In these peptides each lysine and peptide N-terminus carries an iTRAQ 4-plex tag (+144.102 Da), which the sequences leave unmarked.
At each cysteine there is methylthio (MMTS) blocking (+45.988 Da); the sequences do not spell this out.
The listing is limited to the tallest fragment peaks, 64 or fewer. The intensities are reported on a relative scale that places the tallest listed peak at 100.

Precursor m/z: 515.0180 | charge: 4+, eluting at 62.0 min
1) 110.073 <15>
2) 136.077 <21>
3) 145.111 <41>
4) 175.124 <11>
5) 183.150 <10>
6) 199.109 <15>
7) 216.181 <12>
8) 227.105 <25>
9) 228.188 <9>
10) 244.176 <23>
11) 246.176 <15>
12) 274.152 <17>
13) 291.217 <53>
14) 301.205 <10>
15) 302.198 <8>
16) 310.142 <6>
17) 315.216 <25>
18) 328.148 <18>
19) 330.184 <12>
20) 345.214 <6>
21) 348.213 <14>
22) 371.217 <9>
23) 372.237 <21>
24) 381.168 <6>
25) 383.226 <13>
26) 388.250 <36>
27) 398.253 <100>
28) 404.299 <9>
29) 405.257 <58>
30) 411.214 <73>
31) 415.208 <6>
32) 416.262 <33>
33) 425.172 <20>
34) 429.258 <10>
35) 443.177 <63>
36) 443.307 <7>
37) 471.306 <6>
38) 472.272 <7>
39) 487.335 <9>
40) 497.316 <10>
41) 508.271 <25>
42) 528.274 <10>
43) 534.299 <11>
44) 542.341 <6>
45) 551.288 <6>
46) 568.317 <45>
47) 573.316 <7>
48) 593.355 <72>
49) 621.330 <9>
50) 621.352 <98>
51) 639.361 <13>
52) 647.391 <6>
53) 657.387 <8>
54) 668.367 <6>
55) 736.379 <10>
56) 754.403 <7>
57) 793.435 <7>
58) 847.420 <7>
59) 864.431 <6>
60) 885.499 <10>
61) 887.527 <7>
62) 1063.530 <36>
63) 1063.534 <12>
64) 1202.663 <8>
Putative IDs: {"EHPIPETDIQNAYNK": "secure"}
Modifications: only the fixed ones | Error: -1.9 ppm | Share of listed intensity explained: 50% | Bond coverage: 9 of 14 | Source protein: peptidylprolyl isomerase (DN052_05660, A0A2W1K680) | Protein positions: 105-119 | Order not fixed by the main ion series: P5-D8, I9-N11
Labelled peaks: immonium H at 110.073, immonium Y at 136.077, tag ion at 145.111, b1 at 274.152, y1 at 291.217, y2 at 405.257, b2 at 411.214, int(PETD) at 443.177, b3 at 508.271, y3-NH3 at 551.288, y3 at 568.317, a4 at 593.355, b4 at 621.352, y4 at 639.361, y5-NH3 at 736.379, y6-NH3 at 864.431, b8 at 1063.530

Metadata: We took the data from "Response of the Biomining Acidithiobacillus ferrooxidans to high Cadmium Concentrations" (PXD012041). Taxonomy: Acidithiobacillus ferrooxidans ATCC 53993. Experimental condition: strain: ATCC 53993; material: cells; itraq mix: control (114), adapted to 100 mM CdSO4 (115), 60 min shock in 75 mM CdSO4 (116). Digestion of the proteins employed trypsin. Spectra were acquired on TripleTOF 5600.